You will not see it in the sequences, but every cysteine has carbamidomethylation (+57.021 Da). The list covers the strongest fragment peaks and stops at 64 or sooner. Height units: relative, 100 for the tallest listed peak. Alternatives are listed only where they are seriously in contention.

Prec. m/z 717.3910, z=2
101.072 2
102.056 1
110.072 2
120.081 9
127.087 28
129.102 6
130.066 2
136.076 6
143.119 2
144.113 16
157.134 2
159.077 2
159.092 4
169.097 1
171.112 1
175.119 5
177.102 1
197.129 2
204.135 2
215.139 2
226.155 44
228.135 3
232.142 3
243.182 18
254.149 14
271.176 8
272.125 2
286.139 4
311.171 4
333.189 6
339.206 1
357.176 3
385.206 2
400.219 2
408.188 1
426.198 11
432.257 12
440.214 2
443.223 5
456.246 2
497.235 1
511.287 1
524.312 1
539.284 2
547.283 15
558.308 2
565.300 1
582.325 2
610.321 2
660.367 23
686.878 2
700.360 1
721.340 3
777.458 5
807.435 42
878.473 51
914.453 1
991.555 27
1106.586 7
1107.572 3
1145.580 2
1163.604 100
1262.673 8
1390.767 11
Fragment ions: 175.119: y1+ +R | 232.142: y2+ +G | 333.189: y3+ +T | 432.257: y4+ +V | 547.283: y5+ +D | 660.367: y6+ +L | 807.435: y7+ +F | 878.473: y8+ +A | 991.555: y9+ +L | 1106.586: y10+ +D | 1163.604: y11+ +G | 1262.673: y12+ +V | 271.176: b2+ +K[+43.0058]V | 443.223: b4+ +GD | 254.149: b2-NH3+ | 311.171: b3-NH3+ | 426.198: b4-NH3+ | 539.284: b5-NH3+ | 610.321: b6-NH3+ | 144.113: a1+ | 243.182: a2+ | 159.077: int. TG | 272.125: int. VGD | 286.139: int. GDL | 357.176: int. GDLA | 385.206: int. VGDL | 120.081: immonium F
Suggested sequence: K[+43.0058]VGDLAFLDVTGR (0.85) / [+43.0058]-KVGDLAFLDVTGR (0.05)
PTMs: carbamylation on K1 | Molecular formula: C63H104N18O20 | Precursor mass error: +0.0 ppm | Backbone bonds with an ion: 12 of 12 | Source protein: cAMP-activated global transcriptional regulator Vfr (vfr, P55222) | Residues: 135-147

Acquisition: The sample is from Pseudomonas aeruginosa BWHPSA046. Experimental condition: strain: PAO1; material: total cell lysate; extract: streptavidin enrichment of desthiobiotin-clicked proteins. The proteins underwent trypsin digestion. Instrument: Q Exactive Plus. Charge deconvolution was applied to those fragments whose charge was readable.